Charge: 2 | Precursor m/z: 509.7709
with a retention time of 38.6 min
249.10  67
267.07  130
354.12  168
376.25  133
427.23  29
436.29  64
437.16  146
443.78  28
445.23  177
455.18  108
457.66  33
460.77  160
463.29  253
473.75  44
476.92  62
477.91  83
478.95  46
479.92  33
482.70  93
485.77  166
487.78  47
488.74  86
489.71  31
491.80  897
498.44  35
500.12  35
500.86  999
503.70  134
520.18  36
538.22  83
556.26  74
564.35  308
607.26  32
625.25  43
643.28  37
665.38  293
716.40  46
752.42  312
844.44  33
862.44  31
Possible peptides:
1) (+42.01)-SHSTTSK(+229.16), probability 99%
Modifications: acetylation on the N-terminus and a TMT 6/10/11-plex tag on K7
Bonds covered: 5 of 6
Order not shown by the fragments: S1-H2
Peak annotations:
y1	376.25
y2	463.29
y3	564.35
y4	665.38
y5	752.42
b2	267.07
b3	354.12
b4	455.18
b5	556.26
b6	643.28
b2-H2O	249.10
b4-H2O	437.16
b5-H2O	538.22
b6-H2O	625.25
a4	427.23
y6^2+ or y2-H2O	445.23
precursor-H2O^2+	500.86

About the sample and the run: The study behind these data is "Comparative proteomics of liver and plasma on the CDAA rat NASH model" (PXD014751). Species: Rattus norvegicus. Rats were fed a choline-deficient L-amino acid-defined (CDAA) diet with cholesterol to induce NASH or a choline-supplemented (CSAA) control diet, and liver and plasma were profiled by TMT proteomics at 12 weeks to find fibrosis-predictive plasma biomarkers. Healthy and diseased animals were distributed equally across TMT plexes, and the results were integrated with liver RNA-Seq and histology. Recorded for this sample: strain: Han Wistar (RjHan:WI); time: 12 weeks on diet; diet: CDAA and CSAA animals mixed in one TMT plex. The peptides result from digestion with trypsin. Fragment spectra were generated by CID and measured on Orbitrap Fusion Lumos. Fragment m/z values are accurate only to about 0.5.